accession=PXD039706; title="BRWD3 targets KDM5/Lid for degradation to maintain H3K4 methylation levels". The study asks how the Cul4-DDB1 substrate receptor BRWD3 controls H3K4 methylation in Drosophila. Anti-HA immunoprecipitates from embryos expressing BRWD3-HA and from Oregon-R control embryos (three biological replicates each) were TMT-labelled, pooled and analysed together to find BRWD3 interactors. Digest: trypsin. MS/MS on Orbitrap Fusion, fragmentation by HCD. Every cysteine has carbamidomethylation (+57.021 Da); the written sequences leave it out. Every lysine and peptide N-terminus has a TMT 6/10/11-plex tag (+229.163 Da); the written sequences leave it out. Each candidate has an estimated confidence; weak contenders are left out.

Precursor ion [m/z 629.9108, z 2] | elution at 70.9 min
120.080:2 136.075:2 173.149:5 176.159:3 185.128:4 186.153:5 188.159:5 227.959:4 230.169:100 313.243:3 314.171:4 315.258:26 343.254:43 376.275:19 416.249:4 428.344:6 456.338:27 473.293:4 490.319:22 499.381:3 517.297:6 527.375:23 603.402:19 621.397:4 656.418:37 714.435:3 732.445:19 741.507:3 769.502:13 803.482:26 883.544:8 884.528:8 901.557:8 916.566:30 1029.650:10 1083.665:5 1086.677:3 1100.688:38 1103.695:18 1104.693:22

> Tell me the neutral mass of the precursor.
Mass (neutral) 1257.807 Da, computed as (m/z − 1.00728) × 2.

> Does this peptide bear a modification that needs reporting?
No.

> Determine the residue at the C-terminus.
Lysine, symbol K.

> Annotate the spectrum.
{"376.275": "y1", "490.319": "y2", "603.402": "y3", "732.445": "y4", "803.482": "y5", "916.566": "y6", "343.254": "b1", "456.338": "b2", "527.375": "b3", "656.418": "b4", "769.502": "b5", "883.544": "b6", "473.293": "y2-17", "714.435": "y4-18", "315.258": "a1", "428.344": "a2", "499.381": "a3", "741.507": "a5", "621.397": "parent-17^2", "185.128": "internal-LA", "314.171": "internal-LAE", "230.169": "intact tag"}

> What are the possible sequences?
{"LLAELNK": "high"}